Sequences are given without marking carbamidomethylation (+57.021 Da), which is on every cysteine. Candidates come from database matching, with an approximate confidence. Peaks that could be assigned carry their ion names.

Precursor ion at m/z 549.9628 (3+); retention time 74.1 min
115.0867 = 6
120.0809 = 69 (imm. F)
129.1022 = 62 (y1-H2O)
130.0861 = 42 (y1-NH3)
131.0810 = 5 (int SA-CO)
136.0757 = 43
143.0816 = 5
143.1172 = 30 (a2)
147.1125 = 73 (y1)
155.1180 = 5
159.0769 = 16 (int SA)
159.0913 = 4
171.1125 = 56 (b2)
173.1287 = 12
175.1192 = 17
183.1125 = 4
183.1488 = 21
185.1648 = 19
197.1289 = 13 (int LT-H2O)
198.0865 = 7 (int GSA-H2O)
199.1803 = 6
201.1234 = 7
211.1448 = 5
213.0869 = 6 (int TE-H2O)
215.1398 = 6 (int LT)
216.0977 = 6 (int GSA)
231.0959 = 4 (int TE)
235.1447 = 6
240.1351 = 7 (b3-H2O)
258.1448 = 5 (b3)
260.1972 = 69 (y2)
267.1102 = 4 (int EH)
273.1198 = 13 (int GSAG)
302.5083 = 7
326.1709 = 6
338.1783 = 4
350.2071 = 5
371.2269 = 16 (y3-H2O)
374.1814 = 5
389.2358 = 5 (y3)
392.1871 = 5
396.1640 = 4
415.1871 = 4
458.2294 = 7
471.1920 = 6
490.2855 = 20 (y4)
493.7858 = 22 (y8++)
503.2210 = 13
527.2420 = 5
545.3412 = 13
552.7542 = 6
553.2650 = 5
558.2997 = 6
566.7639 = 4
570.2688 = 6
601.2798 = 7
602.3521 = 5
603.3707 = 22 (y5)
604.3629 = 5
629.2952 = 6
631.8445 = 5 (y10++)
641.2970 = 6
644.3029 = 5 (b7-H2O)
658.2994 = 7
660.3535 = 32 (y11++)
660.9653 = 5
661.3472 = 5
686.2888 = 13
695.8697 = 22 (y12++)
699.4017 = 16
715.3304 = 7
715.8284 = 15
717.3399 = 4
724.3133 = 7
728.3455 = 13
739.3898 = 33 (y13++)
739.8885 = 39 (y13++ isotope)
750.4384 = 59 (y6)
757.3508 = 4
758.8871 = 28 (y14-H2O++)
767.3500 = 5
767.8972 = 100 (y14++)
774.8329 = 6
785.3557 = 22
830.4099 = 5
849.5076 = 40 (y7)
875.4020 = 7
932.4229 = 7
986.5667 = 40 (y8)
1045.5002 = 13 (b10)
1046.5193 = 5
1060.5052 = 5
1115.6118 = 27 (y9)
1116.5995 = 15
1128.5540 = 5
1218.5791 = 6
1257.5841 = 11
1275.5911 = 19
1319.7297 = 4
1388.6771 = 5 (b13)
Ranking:
1) IGSAGFEHVFLTELK 0.99
PTMs: none
Monoisotopic mass: 1646.8668 Da
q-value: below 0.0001
Protein match: EndoU domain-containing protein (A0A7M7G8R8)
Location: 522-536
Taxon: Nasonia vitripennis
Residues the ladder does not order: none

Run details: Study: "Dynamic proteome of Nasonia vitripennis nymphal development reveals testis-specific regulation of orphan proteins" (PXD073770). The sample was obtained from Nasonia vitripennis. The protease here was trypsin. Run on Q Exactive HF.